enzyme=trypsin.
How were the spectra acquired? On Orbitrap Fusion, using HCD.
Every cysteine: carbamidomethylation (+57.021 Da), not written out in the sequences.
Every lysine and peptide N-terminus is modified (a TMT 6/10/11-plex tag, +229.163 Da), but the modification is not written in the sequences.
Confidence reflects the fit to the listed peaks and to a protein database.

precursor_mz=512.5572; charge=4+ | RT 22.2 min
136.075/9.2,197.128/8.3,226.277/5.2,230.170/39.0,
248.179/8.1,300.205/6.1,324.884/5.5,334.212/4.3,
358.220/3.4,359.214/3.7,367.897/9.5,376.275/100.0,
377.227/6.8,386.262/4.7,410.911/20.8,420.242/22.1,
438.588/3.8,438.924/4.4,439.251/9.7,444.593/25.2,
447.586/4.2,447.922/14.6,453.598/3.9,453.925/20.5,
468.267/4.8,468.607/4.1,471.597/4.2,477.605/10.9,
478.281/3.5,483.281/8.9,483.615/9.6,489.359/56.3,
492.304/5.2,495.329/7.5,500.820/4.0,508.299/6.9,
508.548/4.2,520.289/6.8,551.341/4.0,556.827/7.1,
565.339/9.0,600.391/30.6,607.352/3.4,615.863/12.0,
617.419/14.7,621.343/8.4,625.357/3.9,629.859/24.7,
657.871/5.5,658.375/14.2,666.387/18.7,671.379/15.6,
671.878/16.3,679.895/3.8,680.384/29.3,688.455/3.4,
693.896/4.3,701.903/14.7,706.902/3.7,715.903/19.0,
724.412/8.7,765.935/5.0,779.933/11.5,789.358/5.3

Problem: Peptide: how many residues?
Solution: Residue count: 11.

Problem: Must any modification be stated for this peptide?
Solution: Modifications to report: none.

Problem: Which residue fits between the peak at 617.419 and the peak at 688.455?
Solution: A residue mass of 71.037, that of alanine (A), matches the observed gap of 71.036.

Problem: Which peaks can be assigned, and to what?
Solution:
376.275: y1 +K
489.359: y2 +L
617.419: y3 +Q
688.455: y4 +A
500.820: b4^2
334.212: b4^3
565.339: b5^2 +E
377.227: b5^3
629.859: b6^2 +E
420.242: b6^3
680.384: b7^2 +T
453.925: b7^3
715.903: b8^2 +A
477.605: b8^3
779.933: b9^2 +Q
520.289: b9^3
600.391: y3-17
492.304: b4-17^2
556.827: b5-17^2
621.343: b6-17^2
671.379: b7-18^2
706.902: b8-18^2
508.299: precursor-17^4
230.170: cleaved tag
508.548: precursor-17^4 13C
671.878: b7-18^2 13C

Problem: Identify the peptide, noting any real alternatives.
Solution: RKQEEETAQLK [99%]

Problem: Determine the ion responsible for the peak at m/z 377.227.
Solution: Assignment for m/z 377.227: b5^3, i.e. the first 5 residues (RKQEE), charge 3+.

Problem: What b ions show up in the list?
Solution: b4, b5, b6, b7, b8 and b9.

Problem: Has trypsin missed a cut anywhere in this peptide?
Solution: Missed sites: 2, after R1 and K2.

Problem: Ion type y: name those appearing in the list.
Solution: y1, y2, y3 and y4.